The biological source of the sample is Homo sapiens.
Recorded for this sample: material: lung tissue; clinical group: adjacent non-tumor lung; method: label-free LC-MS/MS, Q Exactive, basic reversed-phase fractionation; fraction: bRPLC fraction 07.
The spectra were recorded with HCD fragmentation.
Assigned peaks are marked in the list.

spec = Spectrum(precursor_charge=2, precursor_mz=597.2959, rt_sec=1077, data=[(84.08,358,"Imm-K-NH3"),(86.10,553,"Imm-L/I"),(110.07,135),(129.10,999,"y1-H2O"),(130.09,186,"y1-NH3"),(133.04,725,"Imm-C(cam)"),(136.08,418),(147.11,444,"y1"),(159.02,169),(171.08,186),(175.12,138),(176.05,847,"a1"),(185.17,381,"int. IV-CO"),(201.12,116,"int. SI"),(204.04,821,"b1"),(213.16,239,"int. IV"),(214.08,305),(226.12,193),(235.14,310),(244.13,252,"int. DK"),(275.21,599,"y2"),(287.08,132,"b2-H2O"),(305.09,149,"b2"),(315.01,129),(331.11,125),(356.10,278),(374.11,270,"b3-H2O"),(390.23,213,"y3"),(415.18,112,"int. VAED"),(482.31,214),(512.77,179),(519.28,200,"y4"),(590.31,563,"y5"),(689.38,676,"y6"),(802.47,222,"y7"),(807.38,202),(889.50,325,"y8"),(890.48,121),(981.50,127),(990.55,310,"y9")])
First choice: [+43.0058]-C[+57.0215]TSIVAEDKK
How sure: 0.99
Mods: carbamylation on the N-terminus and carbamidomethylation on C1
Calculated monoisotopic mass: 1192.5758 Da
Source protein: Acid ceramidase (ASAH1, Q13510)
Organism: Homo sapiens
Measured neutral mass: 1192.577 Da